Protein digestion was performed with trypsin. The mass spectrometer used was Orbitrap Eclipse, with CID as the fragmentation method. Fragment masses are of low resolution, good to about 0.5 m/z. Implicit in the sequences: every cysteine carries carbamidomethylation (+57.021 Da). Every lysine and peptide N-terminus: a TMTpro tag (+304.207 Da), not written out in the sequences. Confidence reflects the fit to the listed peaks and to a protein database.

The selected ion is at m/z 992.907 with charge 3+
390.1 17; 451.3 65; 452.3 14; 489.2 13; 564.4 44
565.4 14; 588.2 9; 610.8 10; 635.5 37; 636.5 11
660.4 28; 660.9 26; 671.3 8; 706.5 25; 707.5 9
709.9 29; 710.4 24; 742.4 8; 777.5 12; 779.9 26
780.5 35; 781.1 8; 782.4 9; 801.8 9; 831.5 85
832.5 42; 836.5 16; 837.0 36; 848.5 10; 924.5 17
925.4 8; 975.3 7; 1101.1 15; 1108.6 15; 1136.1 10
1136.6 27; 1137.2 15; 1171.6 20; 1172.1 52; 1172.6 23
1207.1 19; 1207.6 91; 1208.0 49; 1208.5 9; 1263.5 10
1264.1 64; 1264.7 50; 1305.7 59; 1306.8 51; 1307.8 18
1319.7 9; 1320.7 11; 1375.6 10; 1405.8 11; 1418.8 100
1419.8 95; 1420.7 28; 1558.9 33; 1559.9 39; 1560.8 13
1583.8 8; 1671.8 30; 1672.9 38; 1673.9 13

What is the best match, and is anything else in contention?
LDAAGVPYEVVPGVPAFAAAAAALK
Match confidence: 99%
Not ruled out: none found

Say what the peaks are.
y1 (451.3), y2 (564.4), y3 (635.5), y4 (706.5), y5 (777.5), y6 (848.5), y11 (1305.7), y14 (1558.9), y14 2+ (779.9), b6 (831.5), b9 2+ (610.8), b10 (1319.7), b10 2+ (660.4), b11 (1418.8), b11 2+ (709.9), b14 (1671.8), b14 2+ (836.5), b20 2+ (1101.1), b21 2+ (1136.6), b22 2+ (1172.1), b23 2+ (1207.6), b24 2+ (1264.1), y1 iso1 (452.3), y2 iso1 (565.4), y3 iso1 (636.5), y4 iso1 (707.5), b6 iso1 (832.5), y11 iso1 (1306.8), b11 iso1 (1419.8), y14 iso1 (1559.9), b14 iso1 (1672.9)

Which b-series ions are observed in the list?
b6, b9, b10, b11, b14, b20, b21, b22, b23 and b24.

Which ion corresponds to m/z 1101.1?
The signal at m/z 1101.1 is annotated b20 2+: the first 20 residues (LDAAGVPYEVVPGVPAFAAA), charge 2+.

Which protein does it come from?
Cobalt-precorrin-4 C11-methyltransferase (KY5_6087c, A0A291QI35), residues 97 to 121.

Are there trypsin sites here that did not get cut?
The peptide contains none.